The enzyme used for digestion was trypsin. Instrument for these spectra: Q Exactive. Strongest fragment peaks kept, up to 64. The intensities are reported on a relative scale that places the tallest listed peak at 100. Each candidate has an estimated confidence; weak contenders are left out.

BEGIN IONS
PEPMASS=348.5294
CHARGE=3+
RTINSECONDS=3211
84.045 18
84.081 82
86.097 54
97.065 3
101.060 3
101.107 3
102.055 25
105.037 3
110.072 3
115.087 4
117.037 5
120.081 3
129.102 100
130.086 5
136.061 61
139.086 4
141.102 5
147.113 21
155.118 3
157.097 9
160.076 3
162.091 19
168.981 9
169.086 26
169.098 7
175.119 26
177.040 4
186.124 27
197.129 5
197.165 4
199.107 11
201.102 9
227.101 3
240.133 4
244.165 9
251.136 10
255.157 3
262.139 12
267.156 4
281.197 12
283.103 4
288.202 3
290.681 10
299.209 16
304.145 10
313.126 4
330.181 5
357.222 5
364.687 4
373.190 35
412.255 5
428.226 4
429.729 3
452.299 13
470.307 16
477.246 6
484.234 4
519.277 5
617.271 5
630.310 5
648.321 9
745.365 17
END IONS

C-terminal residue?
Lysine, i.e. K.

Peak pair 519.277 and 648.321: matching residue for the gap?
The match is glutamate (E): gap 129.044, residue mass 129.043.

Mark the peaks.
147.113 (y1+ +K), 262.139 (y2+ +D), 519.277 (y4+ +EK), 648.321 (y5+ +E), 745.365 (y6+ +P), 373.190 (y6++), 429.729 (y7++ +I), 186.124 (b2+ +GK), 299.209 (b3+ +I), 129.102 (y1-H2O+), 130.086 (y1-NH3+), 251.136 (y4-H2O++), 630.310 (y5-H2O+), 169.098 (b2-NH3+), 281.197 (b3-H2O+), 141.102 (b3-H2O++), 84.045 (immonium E-H2O), 84.081 (immonium K-NH3), 86.097 (immonium L/I), 101.107 (immonium K), 102.055 (immonium E)

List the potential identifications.
GKIPEEKDK
Chance of being right: 99%
Competing matches: none in contention

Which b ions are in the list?
b2 and b3.

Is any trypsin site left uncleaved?
Yes: after K2 and K7 (2 in all).

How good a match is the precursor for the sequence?
Theoretical m/z = 348.5292, thus error = +0.5 ppm.

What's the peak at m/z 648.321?
The identity of the m/z 648.321 peak is y5+: the last 5 residues (EEKDK), charge 1+.